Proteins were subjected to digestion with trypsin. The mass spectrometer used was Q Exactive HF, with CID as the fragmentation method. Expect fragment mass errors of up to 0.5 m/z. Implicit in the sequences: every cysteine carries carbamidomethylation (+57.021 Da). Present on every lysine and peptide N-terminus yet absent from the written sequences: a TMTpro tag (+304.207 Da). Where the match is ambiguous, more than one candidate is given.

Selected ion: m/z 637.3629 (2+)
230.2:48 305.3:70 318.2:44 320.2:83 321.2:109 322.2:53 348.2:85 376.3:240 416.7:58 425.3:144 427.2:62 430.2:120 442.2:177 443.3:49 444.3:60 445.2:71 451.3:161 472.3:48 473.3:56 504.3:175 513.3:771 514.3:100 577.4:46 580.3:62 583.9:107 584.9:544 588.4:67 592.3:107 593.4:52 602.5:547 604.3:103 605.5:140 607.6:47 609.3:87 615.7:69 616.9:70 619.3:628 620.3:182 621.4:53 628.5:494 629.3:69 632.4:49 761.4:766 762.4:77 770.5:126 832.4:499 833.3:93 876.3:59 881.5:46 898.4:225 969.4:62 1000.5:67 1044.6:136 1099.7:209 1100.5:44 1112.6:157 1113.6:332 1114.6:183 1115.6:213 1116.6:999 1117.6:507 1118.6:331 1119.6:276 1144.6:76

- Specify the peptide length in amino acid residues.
  Residues: 9.

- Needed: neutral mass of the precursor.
  1272.711 Da, the result of (m/z minus 1.00728) times 2.

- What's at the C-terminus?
  R = arginine.

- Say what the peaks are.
  y4 = 442.2; y5 +A = 513.3; y7 +QE = 770.5; y8 +Q = 898.4; b1 +A = 376.3; b2 +Q = 504.3; b3 +Q = 632.4; b4 +E = 761.4; b5 +A = 832.4; b7 +PA = 1000.5; b8 +V = 1099.7; y4-NH3 = 425.3; y8-NH3 = 881.5; a1 = 348.2; a3 = 604.3; precursor-H2O^2 = 628.5; y4 13C = 443.3; y5 13C = 514.3; b4 13C = 762.4; b5 13C = 833.3; b8 13C = 1100.5

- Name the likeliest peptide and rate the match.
  AQQEAPAVR
ID confidence: 99%
Alternatives: n/a

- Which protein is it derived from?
  Probable ATP-dependent RNA helicase DDX28 (DDX28, Q9NUL7), residues 112 to 120.